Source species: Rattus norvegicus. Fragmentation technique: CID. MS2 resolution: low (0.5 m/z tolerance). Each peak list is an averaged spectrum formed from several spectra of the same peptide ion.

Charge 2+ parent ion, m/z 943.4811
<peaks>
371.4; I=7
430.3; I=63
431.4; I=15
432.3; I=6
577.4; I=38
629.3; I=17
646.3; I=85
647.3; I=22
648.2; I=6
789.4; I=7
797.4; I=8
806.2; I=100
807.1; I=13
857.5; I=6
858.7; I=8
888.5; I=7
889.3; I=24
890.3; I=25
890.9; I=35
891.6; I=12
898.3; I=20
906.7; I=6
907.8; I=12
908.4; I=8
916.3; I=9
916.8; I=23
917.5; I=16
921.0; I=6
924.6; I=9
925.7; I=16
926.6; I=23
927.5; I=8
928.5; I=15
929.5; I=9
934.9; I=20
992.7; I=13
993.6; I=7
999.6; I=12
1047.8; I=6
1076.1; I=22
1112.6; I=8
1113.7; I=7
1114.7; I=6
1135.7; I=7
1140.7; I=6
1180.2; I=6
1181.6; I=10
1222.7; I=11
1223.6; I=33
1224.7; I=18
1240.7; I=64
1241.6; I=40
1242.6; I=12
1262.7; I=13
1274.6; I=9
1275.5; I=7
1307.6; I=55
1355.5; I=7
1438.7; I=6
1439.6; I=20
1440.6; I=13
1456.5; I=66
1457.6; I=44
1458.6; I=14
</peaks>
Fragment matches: 430.3 y4, 431.4 y4 M+1, 629.3 b5-17, 646.3 b5, 647.3 b5 M+1, 806.2 y15(2+), 857.5 y8, 928.5 y9, 929.5 y9 M+1, 999.6 y10, 1112.6 y11, 1113.7 y11 M+1, 1222.7 y12-18, 1240.7 y12, 1241.6 y12 M+1, 1438.7 b13-18, 1439.6 b13-17, 1440.6 b13-17 M+1
Putative IDs:
#1 C[Carbamidomethyl]DRVDQLAAQLADLAAR (confident, 99%)
Calculated mass: 1884.9476 Da | Matched intensity: 41% | Backbone bonds with an ion: 7 of 16 | Protein: Vinculin (Vcl, P85972) | Position in protein: 545-561 | Species: Rattus norvegicus